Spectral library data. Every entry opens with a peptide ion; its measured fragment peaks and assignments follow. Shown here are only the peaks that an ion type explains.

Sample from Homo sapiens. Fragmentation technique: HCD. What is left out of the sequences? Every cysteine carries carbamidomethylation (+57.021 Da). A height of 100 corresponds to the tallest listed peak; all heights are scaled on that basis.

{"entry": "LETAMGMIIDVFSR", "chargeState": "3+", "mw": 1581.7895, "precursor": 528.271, "m_z": [104.053, 120.081, 145.097, 158.092, 173.092, 175.119, 187.108, 189.069, 201.123, 215.102, 215.139, 229.118, 235.107, 243.134, 245.123, 260.106, 262.151, 302.153, 320.109, 326.171, 328.187, 342.202, 344.182, 361.154, 391.146, 392.192, 397.208, 409.219, 415.217, 508.287, 575.284, 585.270, 603.280, 606.285, 623.314, 716.308, 718.385, 734.320, 736.397, 829.393, 847.404, 849.481, 1037.543], "h": [15, 10, 3, 3, 3, 12, 7, 3, 4, 4, 12, 8, 2, 9, 7, 3, 9, 4, 4, 4, 2, 3, 4, 2, 2, 7, 3, 32, 2, 53, 2, 11, 13, 4, 100, 13, 2, 11, 60, 4, 3, 12, 5], "assignment": ["immonium M", "immonium F", "int TA-CO", "y1-NH3", "int TA", "y1", "int DV-CO", "int MG", "int ID-CO", "int DV", "a2", "int ID", "int FS", "b2", "y2-NH3", "int AMG", "y2", "int GMI", "int MGM", "b3-H2O", "int IDV", "int IID", "b3", "int TAMG", "int AMGM", "y3-NH3", "b4-H2O", "y3", "b4", "y4", "a6", "b6-H2O", "b6", "y5-NH3", "y5", "b7-H2O", "y6-H2O", "b7", "y6", "b8-H2O", "b8", "y7", "y9"]}
Match probability: 0.99